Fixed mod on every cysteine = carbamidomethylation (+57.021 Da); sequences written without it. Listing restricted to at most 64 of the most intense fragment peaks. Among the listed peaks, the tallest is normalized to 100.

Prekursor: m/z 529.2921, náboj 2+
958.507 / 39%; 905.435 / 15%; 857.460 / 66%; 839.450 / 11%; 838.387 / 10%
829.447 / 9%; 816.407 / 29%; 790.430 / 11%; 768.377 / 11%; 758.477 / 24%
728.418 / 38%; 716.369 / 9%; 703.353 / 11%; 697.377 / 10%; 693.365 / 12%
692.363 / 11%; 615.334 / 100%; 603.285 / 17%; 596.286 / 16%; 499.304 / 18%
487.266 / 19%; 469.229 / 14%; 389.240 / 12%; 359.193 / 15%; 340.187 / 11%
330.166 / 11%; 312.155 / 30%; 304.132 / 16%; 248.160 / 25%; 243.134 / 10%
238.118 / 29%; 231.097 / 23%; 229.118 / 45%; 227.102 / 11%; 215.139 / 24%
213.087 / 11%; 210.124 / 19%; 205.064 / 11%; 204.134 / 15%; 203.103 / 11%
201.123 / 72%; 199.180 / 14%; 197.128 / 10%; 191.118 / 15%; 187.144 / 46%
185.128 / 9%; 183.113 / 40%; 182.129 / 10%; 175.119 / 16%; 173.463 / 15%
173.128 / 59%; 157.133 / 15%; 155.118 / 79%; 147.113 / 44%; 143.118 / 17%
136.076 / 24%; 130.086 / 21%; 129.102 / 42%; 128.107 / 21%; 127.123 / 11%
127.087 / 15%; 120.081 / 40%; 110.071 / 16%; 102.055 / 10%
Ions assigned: y(1) +K = 147.113, y(3) +LE = 389.240, y(5) +PE = 615.334, y(6) +L = 728.418, y(7) +E = 857.460, y(8) +T = 958.507, b(2) +VT = 201.123, b(3) +E = 330.166, y(1)-H2O = 129.102, y(1)-NH3 = 130.086, y(7)-H2O = 839.450, b(2)-H2O = 183.113, b(3)-H2O = 312.155, a(2) = 173.128, int(ELP) = 340.187, int(ELPE) = 469.229, imm. E = 102.055
Match: VTELPELEK (50%) / VTELPEIEK (50%)
Observed mass: 1056.570 Da

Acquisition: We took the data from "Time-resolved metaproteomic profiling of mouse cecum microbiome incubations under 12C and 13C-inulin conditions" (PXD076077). Proteins were subjected to digestion with trypsin. MS/MS on Orbitrap Fusion, fragmentation by HCD.